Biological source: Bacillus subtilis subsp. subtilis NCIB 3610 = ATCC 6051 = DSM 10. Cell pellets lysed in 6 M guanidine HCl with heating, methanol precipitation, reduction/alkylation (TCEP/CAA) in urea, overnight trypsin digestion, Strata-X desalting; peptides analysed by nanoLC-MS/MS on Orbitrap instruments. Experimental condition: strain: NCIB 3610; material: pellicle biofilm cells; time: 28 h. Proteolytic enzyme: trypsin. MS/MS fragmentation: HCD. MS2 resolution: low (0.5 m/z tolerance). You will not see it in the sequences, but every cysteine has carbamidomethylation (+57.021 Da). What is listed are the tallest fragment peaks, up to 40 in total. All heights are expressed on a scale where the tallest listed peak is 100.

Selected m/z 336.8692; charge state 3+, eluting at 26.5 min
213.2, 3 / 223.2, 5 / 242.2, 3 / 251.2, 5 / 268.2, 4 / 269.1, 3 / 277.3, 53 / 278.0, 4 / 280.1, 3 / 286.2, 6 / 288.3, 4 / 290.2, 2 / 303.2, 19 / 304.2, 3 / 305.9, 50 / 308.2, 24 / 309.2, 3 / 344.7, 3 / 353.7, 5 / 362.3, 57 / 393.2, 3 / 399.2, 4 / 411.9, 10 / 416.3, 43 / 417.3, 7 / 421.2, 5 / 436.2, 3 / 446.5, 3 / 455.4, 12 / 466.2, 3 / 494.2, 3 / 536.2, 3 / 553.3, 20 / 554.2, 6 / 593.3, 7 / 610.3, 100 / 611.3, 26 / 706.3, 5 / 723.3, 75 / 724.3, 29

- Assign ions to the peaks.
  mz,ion
610.3,y(5)
723.3,y(6)
362.3,y(6)^2
277.3,y(4)^2
305.9,y(5)^2
416.3,y(3)
724.3,y(6) isotope
611.3,y(5) isotope
553.3,y(4)
303.2,y(2)
455.4,y(8)^2
411.9,y(7)^2
417.3,y(3) isotope
593.3,b(6)
286.2,b(3)
554.2,y(4) isotope

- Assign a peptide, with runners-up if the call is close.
  VSVLGHIQR (0.99)

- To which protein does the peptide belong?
  ATP-dependent 6-phosphofructokinase (pfkA, O34529), residues 244 to 252.

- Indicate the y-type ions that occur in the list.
  y2, y3, y4, y5, y6, y7 and y8.

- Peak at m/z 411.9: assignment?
  m/z 411.9 is y(7)^2: the last 7 residues (VLGHIQR), charge 2+.